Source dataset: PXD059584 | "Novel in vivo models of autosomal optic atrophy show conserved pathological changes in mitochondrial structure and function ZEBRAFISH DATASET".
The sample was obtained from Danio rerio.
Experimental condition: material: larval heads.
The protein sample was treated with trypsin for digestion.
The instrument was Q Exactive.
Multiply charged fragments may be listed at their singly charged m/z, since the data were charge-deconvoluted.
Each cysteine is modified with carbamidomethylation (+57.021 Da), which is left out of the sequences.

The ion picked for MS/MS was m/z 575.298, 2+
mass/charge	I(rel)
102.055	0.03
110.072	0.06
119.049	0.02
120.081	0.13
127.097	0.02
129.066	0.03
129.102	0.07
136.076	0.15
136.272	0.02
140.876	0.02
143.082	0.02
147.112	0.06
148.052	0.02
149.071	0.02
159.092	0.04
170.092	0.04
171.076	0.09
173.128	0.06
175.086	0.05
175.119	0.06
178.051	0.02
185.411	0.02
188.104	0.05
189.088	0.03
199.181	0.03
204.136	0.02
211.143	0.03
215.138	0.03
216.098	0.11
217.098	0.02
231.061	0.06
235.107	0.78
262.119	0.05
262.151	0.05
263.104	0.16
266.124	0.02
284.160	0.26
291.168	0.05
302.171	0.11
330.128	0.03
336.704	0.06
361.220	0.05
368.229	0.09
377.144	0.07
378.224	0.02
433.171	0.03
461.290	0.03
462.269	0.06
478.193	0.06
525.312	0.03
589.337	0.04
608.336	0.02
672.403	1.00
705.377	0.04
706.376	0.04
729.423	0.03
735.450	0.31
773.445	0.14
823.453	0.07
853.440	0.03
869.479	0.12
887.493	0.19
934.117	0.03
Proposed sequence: DFNTPLTVSR (confidence 99%)
Chemical formula: C50H80N14O17 | Theoretical neutral mass: 1148.5826 Da | Matched intensity: 58% | Cleavages seen: 7 of 9 | Source protein: PDZ and LIM domain protein 7 (pdlim7, Q6P7E4) | Stretches of unproven order: D1-F2, P5-L6
Peaks accounted for: [(672.403, "y6"), (235.107, "a2"), (887.493, "y8"), (263.104, "b2"), (773.445, "y7"), (120.081, "imm F"), (869.479, "y8-18"), (216.098, "NT internal"), (377.144, "b3"), (462.269, "y4"), (336.704, "y6^2"), (175.119, "y1"), (478.193, "b4"), (262.151, "y2"), (361.220, "y3"), (188.104, "NT-28 internal"), (262.119, "FN internal"), (215.138, "LT internal"), (211.143, "PL internal"), (378.224, "y7-18^2")]